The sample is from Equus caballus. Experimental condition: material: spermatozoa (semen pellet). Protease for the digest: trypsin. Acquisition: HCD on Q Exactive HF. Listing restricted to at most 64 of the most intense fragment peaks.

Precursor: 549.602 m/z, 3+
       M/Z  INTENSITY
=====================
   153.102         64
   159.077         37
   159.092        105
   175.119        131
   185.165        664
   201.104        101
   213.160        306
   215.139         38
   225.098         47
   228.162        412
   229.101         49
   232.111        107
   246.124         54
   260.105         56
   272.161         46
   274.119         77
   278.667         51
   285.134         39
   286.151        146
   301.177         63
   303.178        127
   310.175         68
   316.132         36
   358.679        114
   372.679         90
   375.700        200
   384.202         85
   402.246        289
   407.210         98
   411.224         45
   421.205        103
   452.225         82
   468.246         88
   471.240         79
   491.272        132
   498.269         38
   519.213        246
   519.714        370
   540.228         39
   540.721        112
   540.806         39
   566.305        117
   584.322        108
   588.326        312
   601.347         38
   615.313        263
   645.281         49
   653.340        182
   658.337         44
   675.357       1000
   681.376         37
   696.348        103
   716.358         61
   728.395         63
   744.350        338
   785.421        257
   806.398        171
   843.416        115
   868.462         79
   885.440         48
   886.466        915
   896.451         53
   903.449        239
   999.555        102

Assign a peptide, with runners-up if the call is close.
VFHSLC(cam)PMSWVQR [secure]

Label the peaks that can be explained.
175.119: y1; 303.178: y2; 402.246: y3; 588.326: y4; 675.357: y5; 806.398: y6; 903.449: y7; 452.225: y7++; 384.202: b3; 471.240: b4; 584.322: b5; 744.350: b6; 372.679: b6++; 421.205: b7++; 286.151: y2-NH3; 658.337: y5-NH3; 885.440: y7-H2O; 566.305: b5-H2O; 716.358: a6; 316.132: int(PMS); 159.092: immonium W
Apparently also in the isolation window: VLTGIFGTYK (2+, m/z 549.81): 213.160: b2; 310.175: y2; 411.224: y3; 468.246: y4; 615.313: y5; 728.395: y6; 785.421: y7; 886.466: y8; 999.555: y9